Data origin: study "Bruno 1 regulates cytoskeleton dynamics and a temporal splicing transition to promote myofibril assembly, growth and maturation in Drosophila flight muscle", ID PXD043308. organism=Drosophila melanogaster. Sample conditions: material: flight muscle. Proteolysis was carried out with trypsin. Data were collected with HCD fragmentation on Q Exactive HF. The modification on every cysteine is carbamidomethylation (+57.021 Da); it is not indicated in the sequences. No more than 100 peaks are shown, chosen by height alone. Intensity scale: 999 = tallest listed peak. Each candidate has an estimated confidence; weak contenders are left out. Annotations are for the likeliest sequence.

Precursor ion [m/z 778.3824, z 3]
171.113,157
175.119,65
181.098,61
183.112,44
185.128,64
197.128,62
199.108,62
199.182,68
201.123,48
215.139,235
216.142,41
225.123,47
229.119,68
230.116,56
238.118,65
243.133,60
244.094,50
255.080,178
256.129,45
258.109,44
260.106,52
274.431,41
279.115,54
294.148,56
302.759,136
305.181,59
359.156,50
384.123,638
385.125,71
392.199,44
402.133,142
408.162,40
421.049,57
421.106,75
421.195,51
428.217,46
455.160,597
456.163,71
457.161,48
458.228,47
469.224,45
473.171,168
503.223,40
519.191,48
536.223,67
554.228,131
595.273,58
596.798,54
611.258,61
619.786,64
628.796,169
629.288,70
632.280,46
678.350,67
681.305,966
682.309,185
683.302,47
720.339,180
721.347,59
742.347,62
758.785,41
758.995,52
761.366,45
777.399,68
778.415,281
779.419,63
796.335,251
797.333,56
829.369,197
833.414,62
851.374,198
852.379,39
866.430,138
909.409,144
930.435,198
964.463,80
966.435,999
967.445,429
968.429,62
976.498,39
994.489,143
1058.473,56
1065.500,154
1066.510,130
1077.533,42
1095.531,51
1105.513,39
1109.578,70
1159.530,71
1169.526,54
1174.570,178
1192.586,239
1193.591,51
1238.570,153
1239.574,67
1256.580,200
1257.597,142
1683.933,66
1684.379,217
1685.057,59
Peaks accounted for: b2 185.128, y2 294.148, y5 595.273, y12-CH4SO++ 596.798, y12-H2O++ 619.786, y12++ 628.796, y6-CH4SO 678.350, b6 720.339, b6 isotope 721.347, y6 742.347, y7 829.369, b7 851.374, b7 isotope 852.379, y8-CH4SO 866.430, y8 930.435, b8 964.463, y10-CH4SO 994.489, y10 1058.473, b9 1077.533, y11-CH4SO 1095.531, y11 1159.530, y12-CH4SO 1192.586, y12-CH4SO isotope 1193.591, y12-H2O 1238.570, y12-H2O isotope 1239.574, y12 1256.580
Shortlist:
  LAMQEFMILPTGATSFTEAM[Oxidation]K [0.99]
Elemental formula: C103H165N23O32S3 | Theoretical neutral mass: 2332.1153 Da | Precursor mass error: +4.3 ppm | Explained intensity: 23% | Protein match: Enolase (Eno, P15007) | Location: 230-250